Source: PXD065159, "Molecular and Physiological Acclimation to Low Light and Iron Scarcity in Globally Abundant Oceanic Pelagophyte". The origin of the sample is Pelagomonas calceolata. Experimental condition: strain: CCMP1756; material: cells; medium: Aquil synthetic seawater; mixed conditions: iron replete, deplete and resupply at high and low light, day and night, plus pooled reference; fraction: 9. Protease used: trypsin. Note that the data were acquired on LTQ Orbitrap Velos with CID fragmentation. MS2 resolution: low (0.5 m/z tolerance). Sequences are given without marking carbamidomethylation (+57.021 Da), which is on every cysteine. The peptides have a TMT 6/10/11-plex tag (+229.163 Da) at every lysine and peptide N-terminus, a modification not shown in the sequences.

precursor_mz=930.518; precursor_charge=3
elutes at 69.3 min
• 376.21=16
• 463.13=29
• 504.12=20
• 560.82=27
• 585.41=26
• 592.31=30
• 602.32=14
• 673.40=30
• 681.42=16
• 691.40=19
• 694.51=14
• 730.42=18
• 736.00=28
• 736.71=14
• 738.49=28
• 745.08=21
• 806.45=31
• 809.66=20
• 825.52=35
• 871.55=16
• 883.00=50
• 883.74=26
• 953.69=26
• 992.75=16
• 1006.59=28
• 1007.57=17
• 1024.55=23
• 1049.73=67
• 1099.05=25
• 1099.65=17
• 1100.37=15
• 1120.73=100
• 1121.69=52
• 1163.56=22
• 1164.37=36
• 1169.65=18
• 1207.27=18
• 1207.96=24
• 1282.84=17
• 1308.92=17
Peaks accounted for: 376.21: y1, 681.42: y4, 738.49: y5, 825.52: y6, 463.13: y7++, 1120.73: y9, 560.82: y9++, 1308.92: y11, 1006.59: b8, 1169.65: b9, 1282.84: b10, 1207.96: b22++, 883.74: y15-H2O++ or b15++, 1007.57: b8 iso1, 1121.69: y9 iso1
Best candidate: VAM[Oxidation]AAFLGYLAQSTPVVSGPHAK
How sure: 99%
Molecular formula: C122[13C]8H207N29[15N]2O34S; Calculated monoisotopic mass: 2788.5352 Da; Intensity explained: 42%; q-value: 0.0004